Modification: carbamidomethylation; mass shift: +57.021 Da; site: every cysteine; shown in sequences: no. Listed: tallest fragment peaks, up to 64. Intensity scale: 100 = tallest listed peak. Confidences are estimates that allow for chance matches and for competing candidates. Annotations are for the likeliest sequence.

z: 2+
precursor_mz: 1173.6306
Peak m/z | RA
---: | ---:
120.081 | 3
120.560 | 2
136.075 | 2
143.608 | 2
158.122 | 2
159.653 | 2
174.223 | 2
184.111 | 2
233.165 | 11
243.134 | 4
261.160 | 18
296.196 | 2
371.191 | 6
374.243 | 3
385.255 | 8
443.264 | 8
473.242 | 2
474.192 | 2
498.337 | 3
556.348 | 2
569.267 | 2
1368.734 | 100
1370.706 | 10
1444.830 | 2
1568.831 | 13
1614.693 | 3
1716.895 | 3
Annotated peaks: 385.255 = y3, 498.337 = y4, 1368.734 = y12, 1568.831 = y14, 261.160 = b2, 374.243 = b3, 233.165 = a2, 243.134 = int LE, 371.191 = int LEQ, 120.081 = Imm-F
Top candidate: LFLEQFSIPTCVLNGELPLR - 90%
Formula: C108H172N26O30S; Calculated monoisotopic mass: 2345.2453 Da; Error: +0.6 ppm; Protein's organism: Homo sapiens; Precursor neutral mass: 2345.247 Da

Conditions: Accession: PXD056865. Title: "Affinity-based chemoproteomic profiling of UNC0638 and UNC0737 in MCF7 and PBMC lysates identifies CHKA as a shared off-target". Species of origin: Homo sapiens. Recorded for this sample: strain: MCF7; material: whole cell lysate; extract: affinity pull-down on immobilised UNC0965 (biotinylated UNC0638). Proteins were proteolysed with trypsin. Spectrometer: Q Exactive. Processing: isotope clusters collapsed and converted to charge 1; other peaks left as measured.